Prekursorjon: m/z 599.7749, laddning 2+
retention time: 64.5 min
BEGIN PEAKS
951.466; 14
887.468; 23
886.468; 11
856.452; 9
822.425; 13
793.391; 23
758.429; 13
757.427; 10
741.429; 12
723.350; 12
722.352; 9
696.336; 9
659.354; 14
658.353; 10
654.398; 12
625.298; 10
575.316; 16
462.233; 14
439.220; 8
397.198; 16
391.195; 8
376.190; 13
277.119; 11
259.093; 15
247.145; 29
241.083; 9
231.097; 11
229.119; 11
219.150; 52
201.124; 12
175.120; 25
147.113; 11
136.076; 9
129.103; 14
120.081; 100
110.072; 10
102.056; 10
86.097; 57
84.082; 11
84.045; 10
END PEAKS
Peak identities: y1 (147.11); y3 (439.22); y4 (625.30); y5 (696.34); y6 (793.39); y6(2+) (397.20); b2 (259.09); y1-H2O (129.10); b2-H2O (241.08); a1 (102.06); a2 (231.10); imm(E-H2O) (84.05); imm(K-NH3) (84.08); imm(F) (120.08); imm(Y) (136.08)
Sequence: EEFPAWYEK (prob. 0.99)
PTMs: none
Chemical formula: C58H75N11O17
Mass error: +0.8 ppm
Explained intensity: 39%
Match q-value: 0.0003
From protein: Tyrosine-protein kinase BAZ1B (BAZ1B, Q9UIG0)
Position in protein: 78-86
Organism: Homo sapiens
Probable second peptide in the scan: VFEVM(ox)LATDR (2+), giving y1 (175.12); b2 (247.15); b3 (376.19); y3 (391.20); y4 (462.23); y5 (575.32); y6 (722.35)

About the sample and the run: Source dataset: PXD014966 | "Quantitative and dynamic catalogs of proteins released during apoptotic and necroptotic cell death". Sample: Homo sapiens. Experimental condition: time: 7 h; method: label-free. Proteins were subjected to digestion with trypsin. Fragmentation was done with HCD.